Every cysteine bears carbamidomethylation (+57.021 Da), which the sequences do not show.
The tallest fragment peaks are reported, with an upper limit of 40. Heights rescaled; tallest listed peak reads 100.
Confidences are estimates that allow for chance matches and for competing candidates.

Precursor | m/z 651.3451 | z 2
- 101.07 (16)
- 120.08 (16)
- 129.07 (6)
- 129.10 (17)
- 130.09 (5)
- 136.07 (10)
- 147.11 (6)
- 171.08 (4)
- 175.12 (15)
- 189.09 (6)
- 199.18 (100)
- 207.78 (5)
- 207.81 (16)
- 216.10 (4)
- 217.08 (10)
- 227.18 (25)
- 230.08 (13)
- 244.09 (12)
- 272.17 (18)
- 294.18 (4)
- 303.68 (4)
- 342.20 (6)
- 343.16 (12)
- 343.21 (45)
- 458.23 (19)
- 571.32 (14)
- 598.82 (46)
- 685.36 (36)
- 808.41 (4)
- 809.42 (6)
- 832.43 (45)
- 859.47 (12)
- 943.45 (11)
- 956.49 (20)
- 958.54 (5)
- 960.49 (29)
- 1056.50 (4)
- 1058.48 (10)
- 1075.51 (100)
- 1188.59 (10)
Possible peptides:
  IIDQFNLDAPR (0.99)
Error: -1.5 ppm | Backbone bonds with an ion: 10 of 10
Annotation: 101.07 immonium Q, 120.08 immonium F, 175.12 y1, 199.18 a2, 216.10 int DQ-CO, 227.18 b2, 244.09 int DQ, 272.17 y2, 342.20 b3, 343.16 int NLD, 343.21 y3, 458.23 y4, 571.32 y5, 685.36 y6, 832.43 y7, 960.49 y8, 1058.48 y9-NH3, 1075.51 y9, 1188.59 y10

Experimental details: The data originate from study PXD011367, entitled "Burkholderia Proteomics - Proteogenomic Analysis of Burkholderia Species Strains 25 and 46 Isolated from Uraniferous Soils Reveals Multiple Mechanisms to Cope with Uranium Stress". Derived from Burkholderia sp. H5.7(2011). Experimental condition: strain: SRS-46; genome: SAMN08567954; material: cells; treatment: uranyl nitrate; dose: 1000 µM uranium; time: 1 day; medium: 4 M medium with 0.04% yeast extract. Digestion of the proteins employed trypsin. Measured on Q Exactive.